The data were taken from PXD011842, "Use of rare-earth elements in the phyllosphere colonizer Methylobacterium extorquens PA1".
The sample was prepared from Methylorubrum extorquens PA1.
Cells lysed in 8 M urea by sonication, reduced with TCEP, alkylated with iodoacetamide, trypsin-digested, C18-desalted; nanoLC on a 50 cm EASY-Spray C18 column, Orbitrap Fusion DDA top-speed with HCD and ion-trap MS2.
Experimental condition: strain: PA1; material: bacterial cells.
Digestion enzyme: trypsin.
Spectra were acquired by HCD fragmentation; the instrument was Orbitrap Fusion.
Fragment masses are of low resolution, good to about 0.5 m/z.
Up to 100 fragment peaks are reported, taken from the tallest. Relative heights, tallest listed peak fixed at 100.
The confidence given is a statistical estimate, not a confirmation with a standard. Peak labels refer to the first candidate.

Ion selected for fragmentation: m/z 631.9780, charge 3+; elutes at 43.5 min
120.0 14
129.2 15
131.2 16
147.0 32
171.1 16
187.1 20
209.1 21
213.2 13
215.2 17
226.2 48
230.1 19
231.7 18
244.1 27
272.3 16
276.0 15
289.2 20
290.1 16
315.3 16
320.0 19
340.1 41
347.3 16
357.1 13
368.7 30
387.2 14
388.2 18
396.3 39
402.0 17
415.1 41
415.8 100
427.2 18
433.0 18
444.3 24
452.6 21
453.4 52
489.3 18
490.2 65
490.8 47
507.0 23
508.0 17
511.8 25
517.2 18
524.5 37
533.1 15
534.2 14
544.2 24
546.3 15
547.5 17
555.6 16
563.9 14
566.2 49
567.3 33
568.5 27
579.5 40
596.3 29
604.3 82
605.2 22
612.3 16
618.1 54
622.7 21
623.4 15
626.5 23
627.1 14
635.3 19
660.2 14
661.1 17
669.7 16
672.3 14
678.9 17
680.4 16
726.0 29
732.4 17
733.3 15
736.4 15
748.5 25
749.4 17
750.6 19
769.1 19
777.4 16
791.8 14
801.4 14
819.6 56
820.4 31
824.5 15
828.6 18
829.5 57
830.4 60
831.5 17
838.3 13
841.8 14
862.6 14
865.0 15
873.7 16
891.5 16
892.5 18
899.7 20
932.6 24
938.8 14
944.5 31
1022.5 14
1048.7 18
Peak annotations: 147.0 is y1 +K | 347.3 is y3 +EA | 604.3 is y6 +AGE | 732.4 is y7 +Q | 829.5 is y8 +P | 944.5 is y9 +D | 209.1 is b2 +HA | 566.2 is b5 +VEE | 340.1 is b6^2 +L | 736.4 is b7 +G | 368.7 is b7^2 | 605.2 is y6 M+1
Peptide candidates:
  HAVEELGTLDPQAGEEAK (firm)
Modifications: none
Elemental formula: C80H128N22O31
Error: +0.3 ppm
Intensity explained: 17%
Bonds covered: 10 of 17